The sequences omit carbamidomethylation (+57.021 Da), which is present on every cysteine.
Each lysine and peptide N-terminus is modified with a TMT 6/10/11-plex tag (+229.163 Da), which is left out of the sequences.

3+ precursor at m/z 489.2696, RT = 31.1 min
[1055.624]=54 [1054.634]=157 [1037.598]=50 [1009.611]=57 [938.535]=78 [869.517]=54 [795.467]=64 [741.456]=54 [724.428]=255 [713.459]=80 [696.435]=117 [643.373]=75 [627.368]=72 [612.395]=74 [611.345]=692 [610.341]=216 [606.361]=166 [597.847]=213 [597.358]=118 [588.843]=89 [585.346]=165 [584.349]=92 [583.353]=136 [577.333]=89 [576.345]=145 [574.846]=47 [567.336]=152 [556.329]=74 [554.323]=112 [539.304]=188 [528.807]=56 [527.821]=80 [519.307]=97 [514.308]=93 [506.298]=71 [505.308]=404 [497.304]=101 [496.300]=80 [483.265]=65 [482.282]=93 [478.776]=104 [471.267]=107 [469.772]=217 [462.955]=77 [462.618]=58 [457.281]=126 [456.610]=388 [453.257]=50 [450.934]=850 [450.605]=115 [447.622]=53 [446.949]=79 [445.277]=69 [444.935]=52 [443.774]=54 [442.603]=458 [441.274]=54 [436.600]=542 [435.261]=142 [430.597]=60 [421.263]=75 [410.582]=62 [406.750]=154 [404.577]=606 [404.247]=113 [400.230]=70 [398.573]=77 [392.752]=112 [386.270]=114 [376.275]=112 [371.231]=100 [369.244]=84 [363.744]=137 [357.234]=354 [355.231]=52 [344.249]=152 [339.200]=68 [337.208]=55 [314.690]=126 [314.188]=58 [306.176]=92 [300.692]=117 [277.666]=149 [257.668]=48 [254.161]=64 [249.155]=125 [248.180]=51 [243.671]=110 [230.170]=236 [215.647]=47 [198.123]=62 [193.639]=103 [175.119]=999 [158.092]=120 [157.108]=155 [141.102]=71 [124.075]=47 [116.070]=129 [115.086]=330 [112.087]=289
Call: RQGGLAGS[+79.9663]VRR
Match confidence: firm
Modifications: phosphorylation on S8; Elemental formula: C54[13C]4H106N22[15N]O19P; Error: -0.5 ppm; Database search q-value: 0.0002; From protein: Caveolae-associated protein 3 (CAVIN3, Q969G5); Protein positions: 49-59; Organism: Homo sapiens; Observed mass: 1464.787 Da; Residues the ladder does not order: V9-R10
Labelled peaks: y1 at 175.12, b4-NH3 at 611.35, prec-H3PO4^3 at 456.61, imm(R-NH3) at 112.09, b5-NH3 at 724.43, cleaved tag at 230.17, b8-H3PO4^2 at 469.77, y1-H2O at 157.11, b6^2 at 406.75, b3-NH3^2 at 277.67, b7^2 at 435.26, b4^2 at 314.69, b2-NH3^2 at 249.16, y1-NH3 at 158.09, b10-H3PO4^2 at 597.36, b1 at 386.27, b3-NH3 at 554.32, b1^2 at 193.64, b2-NH3 at 497.30, b5^2 at 371.23, b9-H3PO4^2 at 519.31, b4-NH3^2 at 306.18, a5 at 713.46, b8-H3PO4 at 938.54, y5-H3PO4 at 556.33, y6-H3PO4 at 627.37, prec-H2O^3 at 483.27, b6-NH3 at 795.47, b7 at 869.52, b5 at 741.46, b9-H3PO4 at 1037.60, b2^2 at 257.67, y3^2 at 215.65

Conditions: Organism(s): Homo sapiens. Experimental condition: strain: HuCCT1; material: biliary tract cancer cells; extract: IMAC phosphopeptide enrichment. Enzyme used for proteolysis: trypsin. Note that the instrument was Q Exactive.